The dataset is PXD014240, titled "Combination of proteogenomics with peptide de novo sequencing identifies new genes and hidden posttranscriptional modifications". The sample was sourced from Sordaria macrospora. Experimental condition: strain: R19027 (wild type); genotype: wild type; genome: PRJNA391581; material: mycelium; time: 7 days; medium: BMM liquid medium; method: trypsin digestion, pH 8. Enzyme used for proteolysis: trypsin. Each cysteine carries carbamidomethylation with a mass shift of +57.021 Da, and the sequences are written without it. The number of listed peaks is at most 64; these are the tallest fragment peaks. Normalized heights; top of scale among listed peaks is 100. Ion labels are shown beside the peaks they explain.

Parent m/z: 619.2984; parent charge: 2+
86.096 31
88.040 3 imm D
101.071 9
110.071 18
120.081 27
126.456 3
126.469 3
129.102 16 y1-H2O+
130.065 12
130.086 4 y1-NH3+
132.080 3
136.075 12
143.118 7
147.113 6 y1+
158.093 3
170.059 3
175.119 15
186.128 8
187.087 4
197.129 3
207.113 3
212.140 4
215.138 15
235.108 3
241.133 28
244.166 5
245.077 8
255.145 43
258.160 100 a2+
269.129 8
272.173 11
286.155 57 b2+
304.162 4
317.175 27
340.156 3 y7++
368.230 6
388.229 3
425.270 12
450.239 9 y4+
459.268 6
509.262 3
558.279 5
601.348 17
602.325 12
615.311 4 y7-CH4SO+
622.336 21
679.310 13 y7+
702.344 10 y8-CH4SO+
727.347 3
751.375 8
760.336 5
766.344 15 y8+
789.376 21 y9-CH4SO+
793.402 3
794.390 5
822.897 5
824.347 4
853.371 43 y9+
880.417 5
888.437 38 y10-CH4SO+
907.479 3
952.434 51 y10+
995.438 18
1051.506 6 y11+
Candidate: WVVSSGGDGM(+15.99)VK
How sure: 99%
Calculated mass: 1236.5809 Da | Explained intensity: 46% | Species: Sordaria macrospora | Stretches of unproven order: G6-D8, G9-V11